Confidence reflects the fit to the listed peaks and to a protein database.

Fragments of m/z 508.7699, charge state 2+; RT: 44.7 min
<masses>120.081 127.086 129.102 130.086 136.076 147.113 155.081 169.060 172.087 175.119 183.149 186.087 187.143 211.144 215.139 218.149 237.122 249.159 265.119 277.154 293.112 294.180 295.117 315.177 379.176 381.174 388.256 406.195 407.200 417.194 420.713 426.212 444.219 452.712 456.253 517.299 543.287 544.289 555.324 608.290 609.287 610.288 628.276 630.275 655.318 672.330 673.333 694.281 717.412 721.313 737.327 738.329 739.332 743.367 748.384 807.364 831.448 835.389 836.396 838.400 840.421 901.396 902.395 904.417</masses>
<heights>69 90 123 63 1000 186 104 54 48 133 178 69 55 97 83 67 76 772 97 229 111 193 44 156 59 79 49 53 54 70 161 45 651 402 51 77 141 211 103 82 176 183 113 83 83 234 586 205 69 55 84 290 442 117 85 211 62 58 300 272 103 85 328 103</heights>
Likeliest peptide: ANNSLEQLK, probability 0.80
Measured neutral mass: 1015.525 Da
Peak identities:
m/z 739.33: b7-H2O
m/z 147.11: y1
m/z 129.10: y1-H2O
m/z 517.30: y4
m/z 186.09: b2
m/z 717.41: y6
m/z 130.09: y1-NH3
m/z 831.45: y7
m/z 169.06: b2-NH3
m/z 388.26: y3

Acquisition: Digestion protease: trypsin. Fragmentation method: HCD.